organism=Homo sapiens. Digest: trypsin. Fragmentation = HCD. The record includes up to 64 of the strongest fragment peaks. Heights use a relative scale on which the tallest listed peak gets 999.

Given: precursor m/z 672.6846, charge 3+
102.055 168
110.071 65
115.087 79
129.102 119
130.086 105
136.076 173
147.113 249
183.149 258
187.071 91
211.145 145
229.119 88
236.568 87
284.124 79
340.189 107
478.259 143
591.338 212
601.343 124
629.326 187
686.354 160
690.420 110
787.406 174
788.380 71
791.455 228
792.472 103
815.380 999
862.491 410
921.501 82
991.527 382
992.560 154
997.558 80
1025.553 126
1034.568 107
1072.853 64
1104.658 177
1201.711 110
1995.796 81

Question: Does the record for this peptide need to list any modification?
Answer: No, none.

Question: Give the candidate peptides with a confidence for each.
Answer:
  TRQGWGEPLEATVITTEK	high, 99%

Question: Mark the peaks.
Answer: 102.055: immonium E, 129.102: y1-H2O, 130.086: y1-NH3, 147.113: y1, 183.149: internal PL-CO, 187.071: internal GE, 211.145: internal PL, 284.124: internal GEP, 340.189: internal EPL, 478.259: y4, 591.338: y5, 601.343: y11++, 629.326: b5, 787.406: y14++, 791.455: y7, 815.380: b7, 862.491: y8, 991.527: y9

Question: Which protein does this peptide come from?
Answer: Protein sidekick-1 (SDK1, Q7Z5N4), residues 1456 to 1473.

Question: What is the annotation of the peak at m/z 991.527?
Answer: The signal at m/z 991.527 corresponds to y9, namely the last 9 residues (EATVITTEK), charge 1+.